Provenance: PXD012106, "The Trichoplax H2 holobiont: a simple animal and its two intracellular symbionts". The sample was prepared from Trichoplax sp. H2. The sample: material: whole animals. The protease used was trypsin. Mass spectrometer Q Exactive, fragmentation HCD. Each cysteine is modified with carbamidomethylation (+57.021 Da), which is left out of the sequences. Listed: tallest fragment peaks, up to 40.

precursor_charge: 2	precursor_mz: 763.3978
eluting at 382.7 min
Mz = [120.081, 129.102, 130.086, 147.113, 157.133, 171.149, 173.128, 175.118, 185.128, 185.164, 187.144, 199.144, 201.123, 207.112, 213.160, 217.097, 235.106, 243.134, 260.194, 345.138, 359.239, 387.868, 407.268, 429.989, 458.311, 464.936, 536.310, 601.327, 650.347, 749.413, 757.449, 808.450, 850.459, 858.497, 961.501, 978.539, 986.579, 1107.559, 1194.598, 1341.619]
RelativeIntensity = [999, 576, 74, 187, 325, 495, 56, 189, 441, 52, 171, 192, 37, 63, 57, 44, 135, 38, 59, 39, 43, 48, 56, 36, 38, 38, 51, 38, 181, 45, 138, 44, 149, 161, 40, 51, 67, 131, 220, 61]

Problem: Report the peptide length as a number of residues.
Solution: A total of 13 residues.

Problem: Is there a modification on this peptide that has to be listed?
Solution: No modifications to list.

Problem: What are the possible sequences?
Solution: LAFSEQTVNEFLK (firm)

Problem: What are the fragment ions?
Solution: 120.081 -> Imm-F | 129.102 -> y1-H2O | 130.086 -> y1-NH3 | 147.113 -> y1 | 157.133 -> a2 | 173.128 -> int. TV-CO | 185.128 -> b2 | 201.123 -> int. TV | 207.112 -> int. FS-CO | 217.097 -> int. FS-H2O | 235.106 -> int. FS | 260.194 -> y2 | 345.138 -> int. SEQ | 407.268 -> y3 | 536.310 -> y4 | 650.347 -> y5 | 749.413 -> y6 | 850.459 -> y7 | 961.501 -> y8-NH3 | 978.539 -> y8 | 1107.559 -> y9 | 1194.598 -> y10

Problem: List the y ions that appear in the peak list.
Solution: y1, y2, y3, y4, y5, y6, y7, y8, y9 and y10.

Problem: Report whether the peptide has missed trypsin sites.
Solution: There are none.

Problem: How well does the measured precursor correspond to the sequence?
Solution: The calculated m/z comes out at 763.3985, for an error of -0.9 ppm.